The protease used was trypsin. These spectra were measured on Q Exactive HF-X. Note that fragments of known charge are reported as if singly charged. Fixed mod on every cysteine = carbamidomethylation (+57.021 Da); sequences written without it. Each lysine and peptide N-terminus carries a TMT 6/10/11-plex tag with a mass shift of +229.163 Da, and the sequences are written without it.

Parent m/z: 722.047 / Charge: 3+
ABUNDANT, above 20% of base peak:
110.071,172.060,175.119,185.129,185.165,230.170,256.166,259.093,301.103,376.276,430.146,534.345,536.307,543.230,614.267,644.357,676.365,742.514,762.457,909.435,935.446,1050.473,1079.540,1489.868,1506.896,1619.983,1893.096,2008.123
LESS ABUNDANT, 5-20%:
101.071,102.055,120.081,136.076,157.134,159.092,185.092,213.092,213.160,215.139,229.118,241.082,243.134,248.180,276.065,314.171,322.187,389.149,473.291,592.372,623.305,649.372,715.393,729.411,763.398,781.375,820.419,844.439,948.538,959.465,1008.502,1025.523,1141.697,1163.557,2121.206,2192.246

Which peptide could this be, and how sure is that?
FMDSAQVAHWLDGTK (99%)

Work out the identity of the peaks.
tag ion at 230.170 | immonium H at 110.071 | y1 at 376.276 | b6 at 909.435 | y3 at 534.345 | b8 at 1079.540 | y5 at 762.457 | y6 at 948.538 | y13-NH3++ at 820.419 | b7 at 1008.502 | y4 at 649.372 | immonium F at 120.081 | b5 at 781.375 | b3 at 623.305 | immonium W at 159.092 | immonium Q at 101.071

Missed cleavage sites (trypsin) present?
No site was missed.

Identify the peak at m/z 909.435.
Peak at m/z 909.435, assigned b6: the first 6 residues (FMDSAQ), charge 1+.

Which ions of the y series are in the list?
y1, y3, y4, y5 and y6.

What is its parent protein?
Band 4.1-like protein 5 (EPB41L5, Q9HCM4), residues 88 to 102.